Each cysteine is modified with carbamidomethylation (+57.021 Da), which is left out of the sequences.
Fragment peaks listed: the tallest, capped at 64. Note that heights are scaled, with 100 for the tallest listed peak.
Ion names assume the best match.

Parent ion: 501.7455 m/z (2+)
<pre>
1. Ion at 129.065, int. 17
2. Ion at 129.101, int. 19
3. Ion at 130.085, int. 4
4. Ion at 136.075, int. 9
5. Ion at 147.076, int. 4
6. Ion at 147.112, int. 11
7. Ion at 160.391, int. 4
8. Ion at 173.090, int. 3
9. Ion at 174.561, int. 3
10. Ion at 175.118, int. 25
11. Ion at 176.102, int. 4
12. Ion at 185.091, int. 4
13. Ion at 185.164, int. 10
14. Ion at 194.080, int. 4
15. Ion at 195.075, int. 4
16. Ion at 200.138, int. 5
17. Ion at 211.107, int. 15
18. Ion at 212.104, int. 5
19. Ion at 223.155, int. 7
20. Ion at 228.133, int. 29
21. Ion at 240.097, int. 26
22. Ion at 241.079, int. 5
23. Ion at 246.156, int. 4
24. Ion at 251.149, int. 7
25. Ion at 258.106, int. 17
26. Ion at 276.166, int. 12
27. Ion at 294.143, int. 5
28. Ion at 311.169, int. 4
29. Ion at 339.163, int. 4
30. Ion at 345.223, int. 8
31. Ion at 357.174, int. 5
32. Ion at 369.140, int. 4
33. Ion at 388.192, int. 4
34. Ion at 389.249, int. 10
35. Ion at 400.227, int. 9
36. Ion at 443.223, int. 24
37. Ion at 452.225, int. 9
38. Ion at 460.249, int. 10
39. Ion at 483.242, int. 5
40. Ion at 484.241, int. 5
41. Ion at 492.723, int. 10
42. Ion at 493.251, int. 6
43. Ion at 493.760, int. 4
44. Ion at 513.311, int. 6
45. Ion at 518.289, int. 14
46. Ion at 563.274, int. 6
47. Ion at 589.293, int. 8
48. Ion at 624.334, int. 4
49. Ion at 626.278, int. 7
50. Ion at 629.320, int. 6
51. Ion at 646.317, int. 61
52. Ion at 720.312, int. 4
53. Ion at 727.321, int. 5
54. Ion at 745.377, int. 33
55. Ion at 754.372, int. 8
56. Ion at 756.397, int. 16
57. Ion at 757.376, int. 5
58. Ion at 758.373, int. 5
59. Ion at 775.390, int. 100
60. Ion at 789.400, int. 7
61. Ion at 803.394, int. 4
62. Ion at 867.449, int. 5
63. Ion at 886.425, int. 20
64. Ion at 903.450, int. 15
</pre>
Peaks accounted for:
175.118,y1
240.097,b2-H2O
241.079,b2-NH3
246.156,y2
258.106,b2
339.163,b3-H2O
345.223,y3
357.174,b3
443.223,y4-NH3
460.249,y4
589.293,y5
646.317,y6
745.377,y7
Shortlist:
1) EQVGEDVAR, very strong, 99%
Molecular formula: C40H67N13O17
Share of listed intensity explained: 32%
Backbone bonds with an ion: 7 of 8
Source protein: Purine nucleoside phosphorylase (pnp-1, U4PSA1)
Organism: Caenorhabditis elegans
Residues whose order the peaks leave open: E1-Q2

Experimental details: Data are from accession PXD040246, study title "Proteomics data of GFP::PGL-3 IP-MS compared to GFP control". Sample origin: Caenorhabditis elegans. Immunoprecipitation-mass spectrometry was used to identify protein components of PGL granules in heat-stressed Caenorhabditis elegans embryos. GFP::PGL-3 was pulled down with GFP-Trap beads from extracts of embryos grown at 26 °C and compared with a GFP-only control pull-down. Digested with trypsin. Instrument: Orbitrap Exploris 480 (fragmentation by HCD).